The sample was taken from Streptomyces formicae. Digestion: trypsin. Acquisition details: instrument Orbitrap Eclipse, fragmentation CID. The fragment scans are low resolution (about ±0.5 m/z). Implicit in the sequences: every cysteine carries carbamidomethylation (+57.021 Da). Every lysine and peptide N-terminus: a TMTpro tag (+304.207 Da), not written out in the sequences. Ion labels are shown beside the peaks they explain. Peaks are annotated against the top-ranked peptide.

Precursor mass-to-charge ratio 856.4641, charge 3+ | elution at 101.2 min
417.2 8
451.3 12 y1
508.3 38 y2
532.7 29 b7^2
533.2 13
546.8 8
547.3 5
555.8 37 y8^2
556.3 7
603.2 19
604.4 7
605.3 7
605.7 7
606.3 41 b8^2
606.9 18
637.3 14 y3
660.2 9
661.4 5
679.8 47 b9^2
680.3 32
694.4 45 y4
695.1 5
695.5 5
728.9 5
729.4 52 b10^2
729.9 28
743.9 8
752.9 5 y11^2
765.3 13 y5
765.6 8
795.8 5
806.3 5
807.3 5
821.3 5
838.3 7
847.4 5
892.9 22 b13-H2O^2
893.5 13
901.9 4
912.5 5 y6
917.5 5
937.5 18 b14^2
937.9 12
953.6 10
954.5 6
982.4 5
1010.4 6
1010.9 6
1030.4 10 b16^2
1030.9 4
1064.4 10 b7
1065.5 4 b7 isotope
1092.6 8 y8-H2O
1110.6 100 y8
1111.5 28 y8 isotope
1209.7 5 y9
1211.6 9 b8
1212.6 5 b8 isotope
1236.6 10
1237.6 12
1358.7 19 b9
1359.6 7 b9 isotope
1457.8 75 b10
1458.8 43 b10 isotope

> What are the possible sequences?
EQLGFNAFFVPTFAGEGK
P(correct): 99%
Runners-up: none